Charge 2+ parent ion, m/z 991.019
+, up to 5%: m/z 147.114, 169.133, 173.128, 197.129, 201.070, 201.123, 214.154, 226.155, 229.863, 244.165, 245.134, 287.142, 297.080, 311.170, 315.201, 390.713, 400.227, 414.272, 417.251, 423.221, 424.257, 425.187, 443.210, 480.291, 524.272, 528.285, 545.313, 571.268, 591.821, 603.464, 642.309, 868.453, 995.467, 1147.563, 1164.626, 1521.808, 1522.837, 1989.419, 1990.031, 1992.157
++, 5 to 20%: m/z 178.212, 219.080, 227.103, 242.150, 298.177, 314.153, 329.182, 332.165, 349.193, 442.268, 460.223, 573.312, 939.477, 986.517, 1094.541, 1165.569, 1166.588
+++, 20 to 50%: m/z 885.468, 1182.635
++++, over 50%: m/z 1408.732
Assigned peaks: y1 +K (147.114); y2 +P (244.165); y3 +A (315.201); y4 +V (414.272); y9 (885.468); y10 +T (986.517); y12 +PV (1182.635); y12++ (591.821); y14 +PE (1408.732); y15 +L (1521.808); b2 +MS (219.080); b3 +L (332.165); b4 +Q (460.223); b5 +L (573.312); y2-H2O (226.155); y3-NH3 (298.177); y9-NH3 (868.453); y12-H2O (1164.626); b2-H2O (201.070); b3-H2O (314.153); a5 (545.313); int. PV-CO (169.133); int. SL-CO (173.128); int. PV (197.129); int. SL (201.123); int. LQ-CO (214.154); int. PE (227.103); int. LQ (242.150); int. SLQ-H2O (311.170); int. SLQ (329.182); int. PEPV (423.221); int. SLQL (442.268); int. PEPVT (524.272)
Rank 1: MSLQLPEPVTPSASEVAPK
Confidence in the match: secure
Could also be: none
Modified residues: none; Elemental formula: C87H145N21O29S; Calculated mass: 1980.0238 Da; Protein's organism: Trichoplusia ni; Neutral mass: 1980.023 Da; Order taken from the database: M1-S2, P6-E7, P8-V9, P11-E15

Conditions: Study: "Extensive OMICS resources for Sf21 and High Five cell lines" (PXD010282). The study's record names Spodoptera frugiperda and Trichoplusia ni. The sample: strain: High Five; material: cells; extract: tryptic peptides, high pH reversed-phase prefractionated; method: MaxQuant Andromeda peak list, HCD FTMS. Protease for the digest: trypsin. Note that fragments of known charge are reported as if singly charged.